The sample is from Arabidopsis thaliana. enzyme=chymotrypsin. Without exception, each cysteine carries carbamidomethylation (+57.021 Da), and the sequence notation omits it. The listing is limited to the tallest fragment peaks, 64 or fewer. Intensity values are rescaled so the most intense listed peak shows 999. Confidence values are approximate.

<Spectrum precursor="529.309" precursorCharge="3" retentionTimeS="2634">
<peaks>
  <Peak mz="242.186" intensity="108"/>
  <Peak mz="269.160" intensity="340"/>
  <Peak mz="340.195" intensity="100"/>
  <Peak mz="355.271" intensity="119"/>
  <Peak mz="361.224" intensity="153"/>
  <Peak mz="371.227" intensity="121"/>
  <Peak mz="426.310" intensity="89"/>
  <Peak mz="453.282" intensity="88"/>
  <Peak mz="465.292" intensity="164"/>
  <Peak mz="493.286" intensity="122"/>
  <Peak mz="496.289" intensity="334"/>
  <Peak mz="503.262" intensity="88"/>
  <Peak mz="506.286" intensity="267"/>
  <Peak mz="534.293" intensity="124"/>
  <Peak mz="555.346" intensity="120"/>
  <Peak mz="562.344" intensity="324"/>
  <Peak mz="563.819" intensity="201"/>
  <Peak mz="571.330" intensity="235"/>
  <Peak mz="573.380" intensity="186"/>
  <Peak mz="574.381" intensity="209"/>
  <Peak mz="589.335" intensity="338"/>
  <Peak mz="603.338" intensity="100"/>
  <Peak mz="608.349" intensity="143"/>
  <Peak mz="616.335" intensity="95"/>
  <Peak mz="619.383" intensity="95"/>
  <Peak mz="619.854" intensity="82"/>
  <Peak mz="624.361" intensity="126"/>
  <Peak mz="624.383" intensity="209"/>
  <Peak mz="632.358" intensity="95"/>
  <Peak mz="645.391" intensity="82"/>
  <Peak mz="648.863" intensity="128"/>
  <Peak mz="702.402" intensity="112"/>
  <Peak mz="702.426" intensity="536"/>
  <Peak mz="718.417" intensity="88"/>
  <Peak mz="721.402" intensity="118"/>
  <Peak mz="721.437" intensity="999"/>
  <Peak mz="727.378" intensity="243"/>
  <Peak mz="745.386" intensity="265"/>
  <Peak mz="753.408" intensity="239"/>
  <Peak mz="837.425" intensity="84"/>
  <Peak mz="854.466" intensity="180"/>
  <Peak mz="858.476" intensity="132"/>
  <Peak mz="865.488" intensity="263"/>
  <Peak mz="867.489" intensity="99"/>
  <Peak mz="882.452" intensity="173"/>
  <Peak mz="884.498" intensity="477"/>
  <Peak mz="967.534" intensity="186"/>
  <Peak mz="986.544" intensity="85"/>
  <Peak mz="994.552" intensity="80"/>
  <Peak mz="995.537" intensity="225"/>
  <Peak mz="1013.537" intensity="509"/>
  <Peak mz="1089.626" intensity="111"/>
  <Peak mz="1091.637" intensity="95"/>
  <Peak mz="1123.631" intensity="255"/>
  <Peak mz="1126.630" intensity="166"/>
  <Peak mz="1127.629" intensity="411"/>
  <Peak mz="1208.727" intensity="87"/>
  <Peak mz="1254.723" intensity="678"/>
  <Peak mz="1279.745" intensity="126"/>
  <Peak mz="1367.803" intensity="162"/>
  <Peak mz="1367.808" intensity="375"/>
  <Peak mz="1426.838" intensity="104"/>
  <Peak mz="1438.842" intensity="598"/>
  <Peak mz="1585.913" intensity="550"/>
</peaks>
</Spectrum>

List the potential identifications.
1. FALKIEYPKNIHL (prob. 99%)

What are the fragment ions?
mz,ion
242.186,int. LK
269.160,y2
355.271,int. LKI
361.224,y6²⁺
371.227,int. KIE
426.310,int. ALKI
453.282,int. PKNI
493.286,int. KNIH
496.289,y4
503.262,int. YPKN
534.293,int. KIEY
563.819,y9²⁺
573.380,b5
624.383,y5
702.426,b6
721.437,y6
865.488,b7
867.489,y7-NH3
884.498,y7
995.537,y8-H2O
1013.537,y8
1126.630,y9
1254.723,y10
1367.803,y11
1438.842,y12
1585.913,p

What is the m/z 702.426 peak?
The ion b6 accounts for m/z 702.426: the first 6 residues (FALKIE), charge 1+.

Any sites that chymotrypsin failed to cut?
The missed-cleavage count is 2, with no cut after F1 and L3.